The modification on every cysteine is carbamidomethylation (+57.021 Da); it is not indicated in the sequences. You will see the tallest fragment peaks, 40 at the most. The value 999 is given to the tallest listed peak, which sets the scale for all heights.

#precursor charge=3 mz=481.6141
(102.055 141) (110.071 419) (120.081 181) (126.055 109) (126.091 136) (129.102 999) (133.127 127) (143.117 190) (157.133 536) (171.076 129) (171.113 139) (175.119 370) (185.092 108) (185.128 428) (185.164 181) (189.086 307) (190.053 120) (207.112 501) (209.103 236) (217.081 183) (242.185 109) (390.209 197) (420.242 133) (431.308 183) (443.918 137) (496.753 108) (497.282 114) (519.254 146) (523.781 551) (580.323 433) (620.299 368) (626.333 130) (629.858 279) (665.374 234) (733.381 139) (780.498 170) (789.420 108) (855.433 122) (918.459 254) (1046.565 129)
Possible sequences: {"LAVLKEENDKKR": "99%"}
Elemental formula: C62H111N19O20; Intensity explained: 41%; Source protein: Tyrosine-protein kinase BAZ1B (BAZ1B, Q9UIG0); Taxon: Homo sapiens; Stretches of unproven order: E7-D9
Ions assigned:
* 175.119 = y(1) +R
* 431.308 = y(3) +KK
* 789.420 = y(6) +END
* 918.459 = y(7) +E
* 1046.565 = y(8) +K
* 523.781 = y(8)^2
* 580.323 = y(9)^2 +L
* 629.858 = y(10)^2 +V
* 420.242 = y(10)^3
* 665.374 = y(11)^2 +A
* 443.918 = y(11)^3
* 185.128 = b(2) +LA
* 157.133 = a(2)
* 102.055 = imm(E)

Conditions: Organism: Homo sapiens. Sample details: material: cultured cells; fraction: HILIC fraction 13. The digestion used trypsin. Fragmentation: HCD.